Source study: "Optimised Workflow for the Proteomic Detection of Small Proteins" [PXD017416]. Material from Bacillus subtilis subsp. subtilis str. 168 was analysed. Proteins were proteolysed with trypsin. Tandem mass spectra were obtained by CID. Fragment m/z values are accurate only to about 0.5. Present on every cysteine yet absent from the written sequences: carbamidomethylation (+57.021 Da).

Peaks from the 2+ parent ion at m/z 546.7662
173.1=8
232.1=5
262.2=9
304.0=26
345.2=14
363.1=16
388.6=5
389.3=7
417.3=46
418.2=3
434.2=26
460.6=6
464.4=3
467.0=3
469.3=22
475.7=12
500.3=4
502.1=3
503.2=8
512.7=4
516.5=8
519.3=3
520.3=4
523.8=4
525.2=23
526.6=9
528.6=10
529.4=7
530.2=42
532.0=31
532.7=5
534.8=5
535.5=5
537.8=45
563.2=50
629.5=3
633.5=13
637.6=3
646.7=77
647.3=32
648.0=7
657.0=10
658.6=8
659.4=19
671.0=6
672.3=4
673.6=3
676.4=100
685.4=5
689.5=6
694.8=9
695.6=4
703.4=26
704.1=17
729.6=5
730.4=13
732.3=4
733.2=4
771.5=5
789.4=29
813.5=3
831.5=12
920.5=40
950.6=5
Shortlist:
1. [+43.0058]-EMILEATDK (highly likely)
PTMs: carbamylation on the N-terminus
Calculated monoisotopic mass: 1091.5169 Da
Bond coverage: 7 of 8
Taxon: Bacillus subtilis
Peaks accounted for: 262.2 -> y2; 363.1 -> y3; 434.2 -> y4; 563.2 -> y5; 676.4 -> y6; 789.4 -> y7; 920.5 -> y8; 173.1 -> b1; 304.0 -> b2; 417.3 -> b3; 530.2 -> b4; 659.4 -> b5; 730.4 -> b6; 831.5 -> b7; 345.2 -> y3-H2O; 771.5 -> y7-H2O; 813.5 -> b7-H2O; 389.3 -> a3; 537.8 -> parent-H2O^2; 418.2 -> b3 M+1